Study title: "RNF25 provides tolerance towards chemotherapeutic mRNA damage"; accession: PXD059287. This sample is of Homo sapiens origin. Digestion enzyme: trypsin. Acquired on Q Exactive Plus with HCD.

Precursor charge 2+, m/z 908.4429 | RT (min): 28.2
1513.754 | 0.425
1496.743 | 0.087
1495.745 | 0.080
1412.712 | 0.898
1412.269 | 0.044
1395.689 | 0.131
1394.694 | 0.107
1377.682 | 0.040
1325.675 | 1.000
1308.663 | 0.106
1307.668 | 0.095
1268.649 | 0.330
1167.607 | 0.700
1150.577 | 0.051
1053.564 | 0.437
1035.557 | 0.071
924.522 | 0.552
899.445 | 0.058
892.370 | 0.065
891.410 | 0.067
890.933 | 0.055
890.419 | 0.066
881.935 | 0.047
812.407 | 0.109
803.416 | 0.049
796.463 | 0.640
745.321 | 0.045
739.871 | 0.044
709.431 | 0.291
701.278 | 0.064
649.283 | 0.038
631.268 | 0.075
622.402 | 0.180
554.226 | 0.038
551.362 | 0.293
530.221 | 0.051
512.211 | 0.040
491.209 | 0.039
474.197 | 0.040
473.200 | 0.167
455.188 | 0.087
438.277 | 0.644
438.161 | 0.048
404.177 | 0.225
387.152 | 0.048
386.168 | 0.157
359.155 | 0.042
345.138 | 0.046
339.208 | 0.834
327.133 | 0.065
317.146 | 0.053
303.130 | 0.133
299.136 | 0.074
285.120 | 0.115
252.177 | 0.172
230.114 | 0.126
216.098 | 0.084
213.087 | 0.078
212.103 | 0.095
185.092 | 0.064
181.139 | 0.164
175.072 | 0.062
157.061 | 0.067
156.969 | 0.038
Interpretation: SSQTSGTNEQSSAIVSAR(+6.02) 0.99
Chemical formula: C64[13C]6H120N24O32; Monoisotopic mass: 1814.8702 Da; Error: +0.6 ppm; Matched intensity: 91%; Cleavages seen: 16 of 17; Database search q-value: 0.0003; Protein: General vesicular transport factor p115 (USO1, O60763); Position in protein: 765-782; Protein's organism: Homo sapiens; Observed mass: 1814.871 Da; Residues the ladder does not order: none
Annotated peaks: {"181.139": "y1", "252.177": "y2", "339.208": "y3", "438.277": "y4", "551.362": "y5", "622.402": "y6", "709.431": "y7", "796.463": "y8", "924.522": "y9", "1053.564": "y10", "1167.607": "y11", "1268.649": "y12", "1325.675": "y13", "1412.712": "y14", "1513.754": "y15", "175.072": "b2", "303.130": "b3", "404.177": "b4", "491.209": "b5", "649.283": "b7", "892.370": "b9", "1035.557": "y10-H2O", "1150.577": "y11-NH3", "1307.668": "y13-H2O", "1394.694": "y14-H2O", "1395.689": "y14-NH3", "1495.745": "y15-H2O", "1496.743": "y15-NH3", "812.407": "y16-H2O++", "157.061": "b2-H2O", "285.120": "b3-H2O", "386.168": "b4-H2O", "387.152": "b4-NH3", "473.200": "b5-H2O", "530.221": "b6-H2O", "631.268": "b7-H2O", "899.445": "p-H2O++", "212.103": "int. QT-H2O", "216.098": "int. SQ", "230.114": "int. QT", "299.136": "int. SQT-H2O", "317.146": "int. SQT", "327.133": "int. TNE-H2O", "345.138": "int. TNE", "1308.663": "y13-H2O M+1"}